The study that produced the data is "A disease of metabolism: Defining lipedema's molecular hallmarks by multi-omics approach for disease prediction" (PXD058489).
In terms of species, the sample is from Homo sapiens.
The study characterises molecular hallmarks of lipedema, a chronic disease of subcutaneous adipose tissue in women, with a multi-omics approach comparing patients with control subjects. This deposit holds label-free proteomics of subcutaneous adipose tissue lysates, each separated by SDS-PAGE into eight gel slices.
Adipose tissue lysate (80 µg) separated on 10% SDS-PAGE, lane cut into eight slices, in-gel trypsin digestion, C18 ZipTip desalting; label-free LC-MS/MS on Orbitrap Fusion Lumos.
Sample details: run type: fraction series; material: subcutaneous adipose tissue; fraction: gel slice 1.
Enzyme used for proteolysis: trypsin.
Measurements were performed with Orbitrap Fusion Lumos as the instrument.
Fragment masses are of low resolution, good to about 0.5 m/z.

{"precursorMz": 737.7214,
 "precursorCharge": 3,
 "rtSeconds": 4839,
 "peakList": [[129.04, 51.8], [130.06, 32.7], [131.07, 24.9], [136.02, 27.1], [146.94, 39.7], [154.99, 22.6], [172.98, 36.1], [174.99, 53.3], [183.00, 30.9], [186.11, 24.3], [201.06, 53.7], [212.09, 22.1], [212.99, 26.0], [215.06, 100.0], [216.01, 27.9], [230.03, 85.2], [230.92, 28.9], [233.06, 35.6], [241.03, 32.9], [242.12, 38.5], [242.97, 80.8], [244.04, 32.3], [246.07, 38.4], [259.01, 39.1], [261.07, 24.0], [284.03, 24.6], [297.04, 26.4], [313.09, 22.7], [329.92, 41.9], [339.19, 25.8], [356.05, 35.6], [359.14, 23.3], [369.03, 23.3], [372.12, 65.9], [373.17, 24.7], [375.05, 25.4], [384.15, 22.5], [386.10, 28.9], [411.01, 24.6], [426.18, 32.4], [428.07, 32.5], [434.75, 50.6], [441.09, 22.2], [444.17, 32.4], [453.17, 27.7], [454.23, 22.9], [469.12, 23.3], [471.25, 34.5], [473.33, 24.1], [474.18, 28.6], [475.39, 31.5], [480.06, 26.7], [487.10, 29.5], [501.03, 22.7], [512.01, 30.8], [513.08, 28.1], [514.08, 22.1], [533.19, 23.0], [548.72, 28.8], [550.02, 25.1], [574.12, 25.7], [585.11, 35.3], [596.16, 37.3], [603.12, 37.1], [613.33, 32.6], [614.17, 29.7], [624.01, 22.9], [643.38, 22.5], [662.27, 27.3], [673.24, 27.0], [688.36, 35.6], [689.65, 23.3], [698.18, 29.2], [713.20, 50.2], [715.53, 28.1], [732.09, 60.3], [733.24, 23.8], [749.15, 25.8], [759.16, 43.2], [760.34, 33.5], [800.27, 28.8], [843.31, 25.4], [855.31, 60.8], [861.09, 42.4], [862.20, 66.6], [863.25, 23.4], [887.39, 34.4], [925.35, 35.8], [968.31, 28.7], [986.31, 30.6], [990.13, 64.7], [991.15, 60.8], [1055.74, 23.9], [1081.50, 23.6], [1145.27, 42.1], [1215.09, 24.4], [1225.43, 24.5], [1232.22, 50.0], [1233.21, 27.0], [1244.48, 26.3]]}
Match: EELDELTGEVAGGGTPLLIAAR (confidence 90%)
PTMs: none | Formula: C95H159N25O35 | Calculated mass: 2210.1430 Da | Explained intensity: 10% | Bond coverage: 7 of 21 | Source protein: Protein fem-1 homolog A (FEM1A, Q9BSK4) | Taxon: Homo sapiens | Order taken from the database: E5-G8, E9-V10, A11-A20
Assigned peaks: b3 372.12; y1 174.99; b2 259.01; y2 246.07; b8 887.39; b12-H2O 2+ 613.33; b4 487.10; y12 2+ 548.72; b4-H2O 469.12